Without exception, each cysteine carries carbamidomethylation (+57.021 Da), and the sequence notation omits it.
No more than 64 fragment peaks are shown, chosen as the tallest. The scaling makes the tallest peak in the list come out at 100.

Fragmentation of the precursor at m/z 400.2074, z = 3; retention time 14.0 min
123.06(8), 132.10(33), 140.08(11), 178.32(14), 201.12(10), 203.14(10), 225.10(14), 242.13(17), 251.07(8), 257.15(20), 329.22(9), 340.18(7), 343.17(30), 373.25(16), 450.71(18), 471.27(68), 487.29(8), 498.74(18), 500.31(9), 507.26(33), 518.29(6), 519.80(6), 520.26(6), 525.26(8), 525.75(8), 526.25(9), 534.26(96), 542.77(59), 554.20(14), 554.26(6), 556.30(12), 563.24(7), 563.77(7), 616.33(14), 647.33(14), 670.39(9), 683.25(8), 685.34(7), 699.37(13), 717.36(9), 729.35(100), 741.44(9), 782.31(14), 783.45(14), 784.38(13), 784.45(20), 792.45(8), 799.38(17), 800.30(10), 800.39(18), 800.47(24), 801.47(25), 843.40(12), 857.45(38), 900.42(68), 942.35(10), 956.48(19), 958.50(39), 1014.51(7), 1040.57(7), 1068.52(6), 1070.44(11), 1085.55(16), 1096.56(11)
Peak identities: [(132.10, "y1+ +L"), (203.14, "y2+ +A"), (373.25, "y4+ +GL"), (487.29, "y5+ +N"), (616.33, "y6+ +E"), (556.30, "y10++"), (857.45, "z8+"), (958.50, "z9+ +T"), (225.10, "b2+ +SH"), (498.74, "b9++"), (534.26, "b10++ +A"), (242.13, "c2+ +SH"), (343.17, "c3+ +T"), (471.27, "c4+ +K"), (729.35, "c6+ +EE"), (843.40, "c7+ +N"), (900.42, "c8+ +G"), (450.71, "c8++"), (507.26, "c9++ +L"), (542.77, "c10++ +A"), (1096.56, "z10+H+"), (525.26, "b10-H2O++"), (525.75, "b10-NH3++"), (526.25, "b10-NH3++ M+1")]
Top candidate: SHTKEENGLAL (confidence 0.99)
Modifications: none; Precursor error: +1.2 ppm; Matched intensity: 62%; Backbone bonds with an ion: 10 of 10; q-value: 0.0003; Source protein: Urokinase-type plasminogen activator (PLAU, P00749); Protein's organism: Homo sapiens; Order taken from the database: none

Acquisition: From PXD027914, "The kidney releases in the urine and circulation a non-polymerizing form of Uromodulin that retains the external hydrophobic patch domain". The sample originates from Homo sapiens. Sample details: method: Orbitrap Fusion Lumos, trypsin digest, EThcD. Cleavage enzyme: trypsin. Ion dissociation was performed by EThcD.